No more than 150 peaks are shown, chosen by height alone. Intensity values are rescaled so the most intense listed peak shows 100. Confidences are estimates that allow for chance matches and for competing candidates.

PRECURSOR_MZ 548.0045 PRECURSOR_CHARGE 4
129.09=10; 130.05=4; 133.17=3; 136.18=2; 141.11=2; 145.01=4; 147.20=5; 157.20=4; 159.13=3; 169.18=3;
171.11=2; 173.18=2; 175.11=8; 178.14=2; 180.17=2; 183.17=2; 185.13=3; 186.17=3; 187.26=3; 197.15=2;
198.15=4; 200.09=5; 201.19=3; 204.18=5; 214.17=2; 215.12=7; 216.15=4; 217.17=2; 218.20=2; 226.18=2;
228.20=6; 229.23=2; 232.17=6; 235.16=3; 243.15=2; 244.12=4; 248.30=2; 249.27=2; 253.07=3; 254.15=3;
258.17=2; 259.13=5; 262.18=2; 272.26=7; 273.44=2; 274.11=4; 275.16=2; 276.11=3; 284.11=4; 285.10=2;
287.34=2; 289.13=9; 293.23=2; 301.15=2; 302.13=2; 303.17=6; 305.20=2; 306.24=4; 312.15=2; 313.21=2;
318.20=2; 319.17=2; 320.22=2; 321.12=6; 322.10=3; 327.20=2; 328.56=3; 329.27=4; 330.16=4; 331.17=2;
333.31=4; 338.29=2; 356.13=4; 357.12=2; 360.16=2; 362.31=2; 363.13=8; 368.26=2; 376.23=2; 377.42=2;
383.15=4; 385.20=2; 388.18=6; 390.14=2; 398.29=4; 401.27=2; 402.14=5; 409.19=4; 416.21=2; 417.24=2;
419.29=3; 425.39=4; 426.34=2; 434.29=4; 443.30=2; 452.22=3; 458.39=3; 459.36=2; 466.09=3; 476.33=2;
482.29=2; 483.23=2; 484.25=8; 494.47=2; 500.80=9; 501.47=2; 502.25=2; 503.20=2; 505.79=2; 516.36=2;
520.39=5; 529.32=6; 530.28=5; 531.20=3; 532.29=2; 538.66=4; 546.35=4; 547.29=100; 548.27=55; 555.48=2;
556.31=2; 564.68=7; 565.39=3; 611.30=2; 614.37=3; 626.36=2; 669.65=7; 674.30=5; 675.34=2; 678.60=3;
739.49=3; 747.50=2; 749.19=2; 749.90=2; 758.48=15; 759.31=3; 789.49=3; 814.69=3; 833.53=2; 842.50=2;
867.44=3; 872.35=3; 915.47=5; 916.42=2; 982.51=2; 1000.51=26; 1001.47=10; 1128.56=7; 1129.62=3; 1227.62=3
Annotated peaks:
175.11 → y1 +R
262.18 → y2 +S
409.19 → y3 +F
789.49 → y6 +DQH
1000.51 → y8 +PN
500.80 → y8^2
1128.56 → y9 +K
1227.62 → y10 +V
614.37 → y10^2
678.60 → y11^2 +Q
232.17 → b2 +AC[Carbamidomethyl]
319.17 → b3 +S
376.23 → b4 +G
982.51 → y8-H2O
214.17 → b2-H2O
301.15 → b3-H2O
204.18 → a2
758.48 → b14^2 or y12^2
1001.47 → y8 13C
1129.62 → y9 13C
Top hit: AC[Carbamidomethyl]SGANIC[Carbamidomethyl]QVKPNDQHFSR
Confidence: 99%
Competing matches: nothing close
Molecular formula: C89H141N31O30S2
Error: -0.6 ppm
Backbone bonds with an ion: 11 of 18
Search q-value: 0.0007
Cleavage: one end was not made by the enzyme
Order not shown by the fragments: A1-C2, A5-C8, P12-N13, D14-H16

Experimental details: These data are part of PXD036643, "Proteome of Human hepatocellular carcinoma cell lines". The sample derives from Homo sapiens. The sample: run type: fraction series; strain: HCCLM3; material: cultured cells; health: hepatocellular carcinoma; medium: DMEM with 10% fetal bovine serum; extract: whole-cell lysate tryptic peptides, high-pH reversed-phase fractionated; fraction: 3. Digestion: trypsin. Mass spectrometer: Q Exactive HF. Fragmentation method: HCD. Low-resolution MS/MS; allow 0.5 m/z on fragment masses.